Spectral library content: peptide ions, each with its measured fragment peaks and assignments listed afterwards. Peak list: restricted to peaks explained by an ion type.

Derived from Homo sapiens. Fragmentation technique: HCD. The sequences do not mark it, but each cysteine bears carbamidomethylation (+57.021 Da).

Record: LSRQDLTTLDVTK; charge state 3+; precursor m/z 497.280
129.104   89% = y1-H2O
130.088   19% = y1-NH3
147.115   33% = y1
183.115   6% = b2-H2O
185.095   15% = int TT-H2O
187.146   27% = int LT-CO
201.126   89% = b2
203.106   6% = int TT
215.142   4% = int LT
229.121   24% = int DL
230.152   7% = y2-H2O
244.095   3% = int QD
248.164   62% = y2
312.159   4% = int DLT-H2O
330.172   26% = int DLT
347.234   29% = y3
429.242   8% = int TLDV
431.217   8% = int DLTT
462.264   67% = y4
575.348   71% = y5
676.396   100% = y6
777.447   68% = y7
How sure: 90%

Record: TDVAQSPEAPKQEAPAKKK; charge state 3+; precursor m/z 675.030
129.102   18% = y1-H2O
143.116   6% = int VA-CO
171.111   8% = int VA
189.086   22% = a2
200.103   12% = int AQ
216.096   5% = int QS
217.081   100% = b2
275.207   19% = y2
286.141   4% = int DVA
288.156   6% = a3
298.138   12% = b3-H2O
316.149   60% = b3
387.185   18% = b4
562.841   12% = y10++
571.389   17% = y5
598.365   11% = y11++
711.405   66% = y13++
754.922   77% = y14++
810.440   40% = y15-NH3++
818.953   35% = y15++
845.464   8% = y16-H2O++
845.962   13% = y16-NH3++
854.469   88% = y16++
895.491   7% = y17-NH3++
904.004   32% = y17++
961.521   5% = y18++
1124.676   36% = y10
1195.707   6% = y11
1421.807   10% = y13
How sure: 99%

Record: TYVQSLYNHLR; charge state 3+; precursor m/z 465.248
110.072   2% = immonium H
136.076   26% = immonium Y
173.129   5% = int SL-CO
175.119   10% = y1
198.088   2% = int QS-H2O
200.140   1% = int VQ-CO
201.124   5% = int SL
216.099   3% = int QS
228.135   10% = int VQ
235.145   9% = int YV-CO
237.124   100% = a2
263.139   2% = int YV
265.119   18% = b2
288.204   5% = y2
297.156   3% = int VQS-H2O
315.167   3% = int VQS
351.688   4% = y5++
391.197   1% = int YVQ
408.235   5% = y6++
425.262   10% = y3
442.740   2% = y7-H2O++
451.747   11% = y7++
506.771   17% = y8-H2O++
507.267   31% = y8-NH3++
515.775   5% = y8++
516.274   6% = y8++ isotope
522.277   1% = y4-NH3
539.306   19% = y4
556.801   1% = y9-NH3++
565.309   7% = y9++
685.341   3% = y5-NH3
702.369   29% = y5
815.456   15% = y6
884.478   1% = y7-H2O
885.461   4% = y7-NH3
902.485   49% = y7
1013.518   3% = y8-NH3
1030.542   6% = y8
How sure: 99%

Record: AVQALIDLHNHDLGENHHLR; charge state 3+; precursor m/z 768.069
143.118   83% = a2
171.113   24% = b2
175.119   30% = y1
288.205   21% = y2
299.172   73% = b3
370.207   32% = b4
431.711   19% = y7++
739.857   29% = y12++
796.390   26% = y13++
853.911   70% = y14++
862.437   59% = y7
910.448   100% = y15++
975.510   33% = y8
1002.503   35% = y17++
1003.012   78% = y17++ isotope
How sure: 99%